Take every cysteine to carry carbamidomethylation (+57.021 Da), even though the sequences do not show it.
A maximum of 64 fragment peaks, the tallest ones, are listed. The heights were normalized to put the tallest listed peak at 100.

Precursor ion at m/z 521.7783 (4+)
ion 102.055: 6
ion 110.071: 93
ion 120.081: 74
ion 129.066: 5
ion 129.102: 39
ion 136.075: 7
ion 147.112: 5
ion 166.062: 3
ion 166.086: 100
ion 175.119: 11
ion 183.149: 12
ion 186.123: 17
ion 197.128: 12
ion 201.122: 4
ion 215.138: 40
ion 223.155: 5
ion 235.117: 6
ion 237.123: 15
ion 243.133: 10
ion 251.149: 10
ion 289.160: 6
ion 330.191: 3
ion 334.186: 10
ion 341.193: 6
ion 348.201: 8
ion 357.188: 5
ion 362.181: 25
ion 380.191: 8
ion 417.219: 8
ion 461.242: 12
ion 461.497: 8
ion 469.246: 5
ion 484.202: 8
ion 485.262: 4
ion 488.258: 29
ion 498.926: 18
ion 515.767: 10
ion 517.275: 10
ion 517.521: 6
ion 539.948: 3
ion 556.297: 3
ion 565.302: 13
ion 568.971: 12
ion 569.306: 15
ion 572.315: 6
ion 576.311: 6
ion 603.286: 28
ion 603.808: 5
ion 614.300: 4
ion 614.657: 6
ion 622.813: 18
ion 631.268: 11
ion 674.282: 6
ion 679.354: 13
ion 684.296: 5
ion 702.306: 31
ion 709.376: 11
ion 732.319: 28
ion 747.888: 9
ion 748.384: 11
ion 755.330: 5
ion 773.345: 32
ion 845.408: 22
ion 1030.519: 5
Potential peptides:
1) EIHPIHIDVGKLEDAQNR | 99%
Elemental formula: C90H146N28O29; Precursor error: +1.5 ppm; Bonds covered: 15 of 17; Protein match: Adenylate kinase 7 (AK7, Q96M32); Residues whose order the peaks leave open: E1-I2, P4-I5
Fragment assignments: 102.055 (a1) | 110.071 (imm. H) | 175.119 (y1) | 186.123 (int. GK) | 215.138 (a2) | 223.155 (int. IH-CO) | 235.117 (int. HP) | 243.133 (b2) | 251.149 (int. IH) | 289.160 (y2) | 348.201 (int. IHP) | 362.181 (b3-H2O) | 380.191 (b3) | 417.219 (y3) | 461.242 (y16^4+) | 461.497 (y16^4+ isotope) | 469.246 (b8-H2O^2+) | 485.262 (int. HPIH) | 488.258 (y4) | 498.926 (y13^3+) | 515.767 (y9^2+) | 517.275 (precursor-H2O^4+) | 517.521 (precursor-NH3^4+) | 556.297 (b10^2+) | 565.302 (y10^2+) | 568.971 (y15^3+) | 569.306 (y15^3+ isotope) | 572.315 (b5-H2O) | 576.311 (int. PIHID) | 603.286 (y5) | 614.300 (y11-NH3^2+) | 614.657 (y16^3+) | 622.813 (y11^2+) | 679.354 (y12^2+) | 709.376 (b6-H2O) | 732.319 (y6) | 747.888 (y13^2+) | 748.384 (y13^2+ isotope) | 845.408 (y7) | 1030.519 (y9)

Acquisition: The sample comes from Homo sapiens. Sample conditions: material: ejaculated spermatozoa. Fragmented by HCD.